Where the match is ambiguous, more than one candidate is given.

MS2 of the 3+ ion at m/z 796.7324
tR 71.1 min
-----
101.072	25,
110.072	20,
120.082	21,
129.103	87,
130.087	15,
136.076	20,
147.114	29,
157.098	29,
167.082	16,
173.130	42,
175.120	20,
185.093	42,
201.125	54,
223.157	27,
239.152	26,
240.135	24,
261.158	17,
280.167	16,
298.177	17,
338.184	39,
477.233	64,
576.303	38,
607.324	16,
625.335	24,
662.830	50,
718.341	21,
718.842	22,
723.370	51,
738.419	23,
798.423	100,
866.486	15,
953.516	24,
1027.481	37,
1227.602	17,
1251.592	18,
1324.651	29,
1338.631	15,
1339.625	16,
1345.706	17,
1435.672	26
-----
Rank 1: KQPSPSLQSPSGEDNLFVSNEK, probability 90%
Modifications: none | Chemical formula: C102H162N28O38 | Mass error: +6.2 ppm | Bonds covered: 10 of 21 | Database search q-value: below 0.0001 | Order not fixed by the main ion series: K1-S6, G12-L16, S19-E21
Fragment assignments:
m/z 147.114: y1
m/z 477.233: y4
m/z 576.303: y5
m/z 723.370: y6
m/z 1251.592: y11
m/z 1338.631: y12
m/z 1435.672: y13
m/z 718.341: y13^2+
m/z 625.335: b6
m/z 738.419: b7
m/z 866.486: b8
m/z 953.516: b9
m/z 129.103: y1-H2O
m/z 130.087: y1-NH3
m/z 239.152: b2-H2O
m/z 240.135: b2-NH3
m/z 607.324: b6-H2O
m/z 280.167: int. PSL-H2O
m/z 298.177: int. PSL
m/z 101.072: imm Q
m/z 120.082: imm F
m/z 718.842: y13^2+ iso1
m/z 1339.625: y12 iso1

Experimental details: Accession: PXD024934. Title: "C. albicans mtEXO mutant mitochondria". The sample derives from Candida albicans. Sample conditions: material: isolated mitochondria; extract: FASP trypsin digest. Digested with trypsin. The peptide ions were fragmented by HCD; the mass spectrometer was LTQ Orbitrap Elite.